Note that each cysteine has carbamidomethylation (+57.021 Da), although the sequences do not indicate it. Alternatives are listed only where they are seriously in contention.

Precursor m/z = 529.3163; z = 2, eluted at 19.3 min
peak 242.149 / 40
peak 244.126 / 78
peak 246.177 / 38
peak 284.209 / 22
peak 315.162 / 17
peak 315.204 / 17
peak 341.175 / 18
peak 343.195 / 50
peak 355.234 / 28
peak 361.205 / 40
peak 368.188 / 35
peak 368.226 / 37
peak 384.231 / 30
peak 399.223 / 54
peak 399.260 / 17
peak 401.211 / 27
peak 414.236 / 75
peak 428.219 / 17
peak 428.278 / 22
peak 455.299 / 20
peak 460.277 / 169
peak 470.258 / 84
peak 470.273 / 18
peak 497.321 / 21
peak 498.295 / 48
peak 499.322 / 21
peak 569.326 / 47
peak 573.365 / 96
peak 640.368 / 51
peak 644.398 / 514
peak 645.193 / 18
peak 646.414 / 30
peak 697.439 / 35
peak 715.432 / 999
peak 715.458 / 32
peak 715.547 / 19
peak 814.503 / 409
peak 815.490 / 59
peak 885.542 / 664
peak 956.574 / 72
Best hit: TAAVAALVDVK
ID confidence: confident
Also possible: -
Formula: C47H84N12O15; Calculated mass: 1056.6179 Da; Precursor mass error: +0.1 ppm; Organism: Pichia kluyveri
Fragment matches: 246.18 [y2]; 361.21 [y3]; 460.28 [y4]; 573.37 [y5]; 644.40 [y6]; 715.43 [y7]; 814.50 [y8]; 885.54 [y9]; 956.57 [y10]; 244.13 [b3]; 343.20 [b4]; 414.24 [b5]; 470.27 [y10-NH3 2+]; 315.20 [a4]; 242.15 [int AAV]; 355.23 [int VAAL]; 399.22 [int ALVD]

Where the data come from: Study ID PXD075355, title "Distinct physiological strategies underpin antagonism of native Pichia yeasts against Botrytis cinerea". The study covers Pichia kudriavzevii and Pichia kluyveri. Sample conditions: material: cells from culture; treatment: mono-culture. The protease used was trypsin. Acquisition was done on timsTOF Pro.